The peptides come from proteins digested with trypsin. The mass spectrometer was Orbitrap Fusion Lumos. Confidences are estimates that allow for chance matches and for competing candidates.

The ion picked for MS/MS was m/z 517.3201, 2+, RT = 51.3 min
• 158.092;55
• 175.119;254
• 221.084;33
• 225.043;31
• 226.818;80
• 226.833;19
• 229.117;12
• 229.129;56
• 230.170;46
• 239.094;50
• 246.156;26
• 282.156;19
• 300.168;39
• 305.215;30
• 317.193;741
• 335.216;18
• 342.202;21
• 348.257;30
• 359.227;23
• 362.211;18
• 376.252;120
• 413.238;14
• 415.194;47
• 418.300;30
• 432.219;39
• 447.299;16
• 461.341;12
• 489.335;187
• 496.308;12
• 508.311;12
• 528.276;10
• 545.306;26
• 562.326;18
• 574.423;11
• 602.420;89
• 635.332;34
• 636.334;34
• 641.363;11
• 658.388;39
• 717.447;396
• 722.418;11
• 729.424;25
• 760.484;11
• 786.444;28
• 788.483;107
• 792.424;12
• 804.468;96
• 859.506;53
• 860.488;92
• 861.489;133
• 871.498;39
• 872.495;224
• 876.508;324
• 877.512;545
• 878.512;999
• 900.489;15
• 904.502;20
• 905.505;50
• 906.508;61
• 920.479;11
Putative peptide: [+304.2071]-ALIDAAR
ID confidence: 0.95
Competing matches: none
Modified residues: a TMTpro tag on the N-terminus; Calculated monoisotopic mass: 1032.6252 Da; Precursor mass error: +0.4 ppm; Matched intensity: 43%; Cleavages seen: 6 of 6; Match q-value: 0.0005; Neutral mass: 1032.626 Da; Residues the ladder does not order: none
Assignments:
158.092 → y1-NH3+
175.119 → y1+
229.117 → int ID
229.129 → y2-NH3+
246.156 → y2+
300.168 → y3-NH3+
305.215 → intact tag
317.193 → y3+
342.202 → int LID
348.257 → a1+
376.252 → b1+
413.238 → int LIDA
415.194 → y4-NH3+
432.219 → y4+
461.341 → a2+
489.335 → b2+
508.311 → p-H2O++
528.276 → y5-NH3+
545.306 → y5+
574.423 → a3+
602.420 → b3+
641.363 → y6-NH3+
658.388 → y6+
717.447 → b4+
760.484 → a5+
788.483 → b5+